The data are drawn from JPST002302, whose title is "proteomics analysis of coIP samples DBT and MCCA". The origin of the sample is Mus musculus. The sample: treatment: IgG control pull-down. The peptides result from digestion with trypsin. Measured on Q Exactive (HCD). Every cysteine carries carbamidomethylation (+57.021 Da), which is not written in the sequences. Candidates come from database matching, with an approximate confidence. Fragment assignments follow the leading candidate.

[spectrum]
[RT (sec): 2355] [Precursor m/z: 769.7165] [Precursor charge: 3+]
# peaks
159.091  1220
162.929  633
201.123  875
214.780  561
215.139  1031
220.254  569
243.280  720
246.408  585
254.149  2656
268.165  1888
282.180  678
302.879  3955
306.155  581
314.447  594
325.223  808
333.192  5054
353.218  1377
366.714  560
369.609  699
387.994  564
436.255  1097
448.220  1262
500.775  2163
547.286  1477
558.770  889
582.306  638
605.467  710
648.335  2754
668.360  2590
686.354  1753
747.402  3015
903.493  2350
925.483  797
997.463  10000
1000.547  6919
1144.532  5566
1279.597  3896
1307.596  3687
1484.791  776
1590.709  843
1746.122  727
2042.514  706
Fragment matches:
333.192 y2 +WK
448.220 y3 +D
547.286 y4 +V
648.335 y5 +T
747.402 y6 +V
903.493 y8 +GV
1000.547 y9 +P
500.775 y9++
582.306 y10++ +Y
997.463 b9
1144.532 b10 +F
1307.596 b11 +Y
268.165 b3-H2O
1279.597 a11
201.123 VT internal
215.139 TL internal
254.149 PGV internal
353.218 PGVV internal
159.091 imm. W
First choice: ATLVCTITDFYPGVVTVDWK, carrying a sodium ion in place of a proton (+21.982 Da) at an undetermined site (prob. 40%); alternatively none of these (prob. 60%)